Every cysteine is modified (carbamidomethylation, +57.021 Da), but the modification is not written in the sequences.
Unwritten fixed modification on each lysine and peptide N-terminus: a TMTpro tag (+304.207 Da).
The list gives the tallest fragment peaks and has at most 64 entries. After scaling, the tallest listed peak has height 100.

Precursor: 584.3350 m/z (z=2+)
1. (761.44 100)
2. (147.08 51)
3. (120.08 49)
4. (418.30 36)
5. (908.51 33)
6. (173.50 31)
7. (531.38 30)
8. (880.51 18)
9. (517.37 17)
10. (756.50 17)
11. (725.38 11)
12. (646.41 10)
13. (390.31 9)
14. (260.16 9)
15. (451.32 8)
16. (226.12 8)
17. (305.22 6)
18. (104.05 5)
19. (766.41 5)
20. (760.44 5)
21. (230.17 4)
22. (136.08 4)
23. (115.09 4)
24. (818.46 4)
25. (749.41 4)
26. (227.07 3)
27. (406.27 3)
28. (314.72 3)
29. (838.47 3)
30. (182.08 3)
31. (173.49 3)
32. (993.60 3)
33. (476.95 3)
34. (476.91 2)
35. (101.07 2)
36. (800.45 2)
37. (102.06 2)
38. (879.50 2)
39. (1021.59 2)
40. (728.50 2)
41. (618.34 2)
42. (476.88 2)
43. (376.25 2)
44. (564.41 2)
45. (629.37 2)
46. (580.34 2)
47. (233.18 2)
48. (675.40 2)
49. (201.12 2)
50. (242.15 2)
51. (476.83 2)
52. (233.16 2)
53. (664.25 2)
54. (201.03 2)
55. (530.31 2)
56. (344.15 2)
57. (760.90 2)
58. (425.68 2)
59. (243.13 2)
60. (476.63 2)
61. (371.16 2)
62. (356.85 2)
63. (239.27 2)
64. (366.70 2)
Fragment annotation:
- 761.44: b4
- 147.08: y1
- 120.08: immonium F
- 418.30: b1
- 908.51: b5
- 880.51: a5
- 517.37: b2
- 646.41: b3
- 390.31: a1
- 260.16: y2
- 305.22: cleaved tag
- 993.60: a6
- 101.07: immonium Q
- 102.06: immonium E
- 1021.59: b6
- 242.15: y2-H2O
- 344.15: int. VED
- 243.13: y2-NH3
Likeliest peptide: LVEDFLQ
Posterior probability: 98%
Modified residues: only the fixed ones
Elemental formula: C48[13C]7H87N9[15N]2O16
Calculated mass: 1166.6508 Da
Precursor error: +4.0 ppm
Cleavages seen: 6 of 6
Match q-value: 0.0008
Protein: Serine hydrolase BPHL (Bphl, Q8R164)
Protein positions: 285-291
Species: Mus musculus
Observed mass: 1166.655 Da

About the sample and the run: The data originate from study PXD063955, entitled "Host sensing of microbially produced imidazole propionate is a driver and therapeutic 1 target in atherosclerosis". The sample originates from Mus musculus. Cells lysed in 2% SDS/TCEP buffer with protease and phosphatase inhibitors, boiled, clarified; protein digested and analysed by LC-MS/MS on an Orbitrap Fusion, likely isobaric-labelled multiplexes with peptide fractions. Digested with trypsin. The instrument was Orbitrap Fusion, and the fragmentation method was HCD.